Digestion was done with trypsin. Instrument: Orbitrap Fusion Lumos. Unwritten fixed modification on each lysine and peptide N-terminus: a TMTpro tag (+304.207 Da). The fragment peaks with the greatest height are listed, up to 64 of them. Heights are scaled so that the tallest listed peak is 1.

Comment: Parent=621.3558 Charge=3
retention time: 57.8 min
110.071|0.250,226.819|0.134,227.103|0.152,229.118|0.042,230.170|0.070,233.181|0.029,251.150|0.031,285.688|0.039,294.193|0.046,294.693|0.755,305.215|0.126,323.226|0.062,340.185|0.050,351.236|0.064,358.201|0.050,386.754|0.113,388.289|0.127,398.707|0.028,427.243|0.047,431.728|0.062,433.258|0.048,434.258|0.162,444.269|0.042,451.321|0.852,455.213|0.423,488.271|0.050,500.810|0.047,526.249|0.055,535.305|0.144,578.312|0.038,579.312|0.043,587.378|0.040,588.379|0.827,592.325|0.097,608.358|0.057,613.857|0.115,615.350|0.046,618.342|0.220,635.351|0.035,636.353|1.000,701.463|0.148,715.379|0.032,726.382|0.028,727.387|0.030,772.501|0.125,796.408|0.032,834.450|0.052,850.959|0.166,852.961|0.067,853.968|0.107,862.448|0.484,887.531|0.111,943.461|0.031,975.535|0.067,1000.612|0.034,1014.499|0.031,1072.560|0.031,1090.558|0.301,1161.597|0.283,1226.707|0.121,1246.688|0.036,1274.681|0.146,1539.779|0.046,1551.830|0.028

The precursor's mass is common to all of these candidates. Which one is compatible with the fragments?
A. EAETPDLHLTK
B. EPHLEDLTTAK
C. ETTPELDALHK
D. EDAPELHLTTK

C

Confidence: 99%
Labelled peaks: 451.321 y1; 588.379 y2; 294.693 y2 2+; 701.463 y3; 351.236 y3 2+; 772.501 y4; 386.754 y4 2+; 887.531 y5; 444.269 y5 2+; 1000.612 y6; 500.810 y6 2+; 1226.707 y8; 613.857 y8 2+; 434.258 b1; 535.305 b2; 636.353 b3; 862.448 b5; 975.535 b6; 1090.558 b7; 1161.597 b8; 1274.681 b9; 618.342 b3-H2O; 608.358 a3; 834.450 a5; 1246.688 a9; 615.350 precursor-H2O 3+; 227.103 int(PE); 229.118 int(LD); 251.150 int(LH); 340.185 int(PEL); 455.213 int(PELD); 526.249 int(PELDA); 110.071 immonium H; 305.215 cleaved tag